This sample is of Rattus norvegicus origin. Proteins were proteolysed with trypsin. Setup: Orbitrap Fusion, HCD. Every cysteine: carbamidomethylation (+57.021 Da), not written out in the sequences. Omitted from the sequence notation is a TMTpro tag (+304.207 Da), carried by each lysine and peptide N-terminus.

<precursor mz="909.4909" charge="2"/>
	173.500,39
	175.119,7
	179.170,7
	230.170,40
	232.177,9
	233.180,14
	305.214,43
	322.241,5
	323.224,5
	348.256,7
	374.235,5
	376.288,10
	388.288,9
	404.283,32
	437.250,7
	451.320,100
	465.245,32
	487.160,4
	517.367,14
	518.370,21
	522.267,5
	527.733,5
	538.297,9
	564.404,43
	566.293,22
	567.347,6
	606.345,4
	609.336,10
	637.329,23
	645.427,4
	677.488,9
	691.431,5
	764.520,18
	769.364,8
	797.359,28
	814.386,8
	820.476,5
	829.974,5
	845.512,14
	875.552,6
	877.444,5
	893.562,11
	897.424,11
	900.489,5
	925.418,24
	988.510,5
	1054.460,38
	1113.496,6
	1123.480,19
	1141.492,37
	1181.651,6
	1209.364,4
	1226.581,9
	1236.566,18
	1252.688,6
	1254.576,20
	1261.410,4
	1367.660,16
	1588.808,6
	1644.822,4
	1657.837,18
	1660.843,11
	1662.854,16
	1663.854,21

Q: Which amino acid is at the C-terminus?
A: Residue: lysine (K).

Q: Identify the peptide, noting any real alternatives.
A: CTACQESIIK, probability 0.99

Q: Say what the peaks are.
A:
| m/z | ion |
|---|---|
| 451.320 | y1 |
| 564.404 | y2 |
| 677.488 | y3 |
| 764.520 | y4 |
| 893.562 | y5 |
| 1181.651 | y7 |
| 1252.688 | y8 |
| 465.245 | b1 |
| 566.293 | b2 |
| 637.329 | b3 |
| 797.359 | b4 |
| 925.418 | b5 |
| 1054.460 | b6 |
| 1141.492 | b7 |
| 1254.576 | b8 |
| 1367.660 | b9 |
| 875.552 | y5-H2O |
| 1123.480 | b7-H2O |
| 1236.566 | b8-H2O |
| 437.250 | a1 |
| 538.297 | a2 |
| 609.336 | a3 |
| 769.364 | a4 |
| 897.424 | a5 |
| 1113.496 | a7 |
| 1226.581 | a8 |
| 900.489 | parent-H2O++ |
| 305.214 | cleaved tag |

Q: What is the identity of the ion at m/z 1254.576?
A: The peak at m/z 1254.576 belongs to b8, i.e. the first 8 residues (CTACQESI), charge 1+.

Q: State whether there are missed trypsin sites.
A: Zero.